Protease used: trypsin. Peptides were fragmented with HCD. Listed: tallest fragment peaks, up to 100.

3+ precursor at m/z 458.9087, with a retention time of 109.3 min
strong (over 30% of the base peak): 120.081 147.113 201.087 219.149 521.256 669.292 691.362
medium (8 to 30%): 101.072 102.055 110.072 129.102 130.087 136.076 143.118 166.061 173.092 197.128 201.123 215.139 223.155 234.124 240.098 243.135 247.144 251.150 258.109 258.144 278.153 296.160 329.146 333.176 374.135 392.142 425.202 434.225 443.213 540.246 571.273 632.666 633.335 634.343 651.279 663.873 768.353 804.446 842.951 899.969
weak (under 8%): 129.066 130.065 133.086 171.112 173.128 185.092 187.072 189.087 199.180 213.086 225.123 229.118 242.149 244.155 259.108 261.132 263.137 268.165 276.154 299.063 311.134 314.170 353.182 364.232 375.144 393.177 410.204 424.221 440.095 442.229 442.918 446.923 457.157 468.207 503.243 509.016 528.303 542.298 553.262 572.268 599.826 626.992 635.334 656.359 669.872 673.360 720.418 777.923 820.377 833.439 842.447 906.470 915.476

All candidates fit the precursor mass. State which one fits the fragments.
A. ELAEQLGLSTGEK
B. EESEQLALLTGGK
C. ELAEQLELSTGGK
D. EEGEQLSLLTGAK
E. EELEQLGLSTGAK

A
Matched b and y ions: 13 for A, 1 for B, 8 for C, 1 for D and 1 for E.

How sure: almost certain, 99%
Identified fragments: 147.11: y1; 276.15: y2; 333.18: y3; 434.23: y4; 521.26: y5; 261.13: y5++; 634.34: y6; 691.36: y7; 804.45: y8; 243.14: b2; 314.17: b3; 443.21: b4; 571.27: b5; 129.10: y1-H2O; 130.09: y1-NH3; 258.14: y2-H2O; 503.24: y5-H2O; 915.48: y9-NH3; 225.12: b2-H2O; 296.16: b3-H2O; 425.20: b4-H2O; 553.26: b5-H2O; 102.06: a1; 215.14: a2; 311.13: int AEQ-H2O; 329.15: int AEQ; 442.23: int LAEQ; 101.07: imm. Q